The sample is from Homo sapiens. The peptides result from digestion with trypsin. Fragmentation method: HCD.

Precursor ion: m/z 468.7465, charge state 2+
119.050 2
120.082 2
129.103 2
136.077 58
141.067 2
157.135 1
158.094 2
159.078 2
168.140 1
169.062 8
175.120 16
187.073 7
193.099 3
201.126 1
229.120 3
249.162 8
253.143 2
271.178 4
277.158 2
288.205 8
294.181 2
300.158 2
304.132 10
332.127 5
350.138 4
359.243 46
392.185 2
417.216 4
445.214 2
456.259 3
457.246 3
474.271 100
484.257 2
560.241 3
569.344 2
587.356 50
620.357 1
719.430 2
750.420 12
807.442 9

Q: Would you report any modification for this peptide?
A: Yes, it bears deamidation on Q1.

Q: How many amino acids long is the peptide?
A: The peptide has 8 residues.

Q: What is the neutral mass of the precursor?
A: 935.478 Da, where the mass equals 2 times (m/z − 1.00728).

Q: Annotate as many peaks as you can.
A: 175.120: y1, 288.205: y2, 359.243: y3, 474.271: y4, 587.356: y5, 294.181: y5++, 750.420: y6, 807.442: y7, 187.073: b2, 350.138: b3, 158.094: y1-NH3, 271.178: y2-NH3, 456.259: y4-H2O, 457.246: y4-NH3, 569.344: y5-H2O, 169.062: b2-H2O, 332.127: b3-H2O, 445.214: b4-H2O, 560.241: b5-H2O, 159.078: a2, 201.126: internal LD-CO, 229.120: internal LD, 249.162: internal YL-CO, 277.158: internal YL, 300.158: internal LDA, 392.185: internal YLD, 136.077: imm. Y

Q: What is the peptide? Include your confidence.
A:
1. Q(deam)GYLDALR (confidence 99%)

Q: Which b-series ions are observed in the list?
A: b2 and b3.

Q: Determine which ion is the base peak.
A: The peak at m/z 474.271 is assigned to y4, which represents the last 4 residues (DALR), charge 1+.

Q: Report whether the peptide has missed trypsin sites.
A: It has none.

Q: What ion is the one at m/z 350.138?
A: Ion b3 is the peak at m/z 350.138: the first 3 residues (QGY), charge 1+.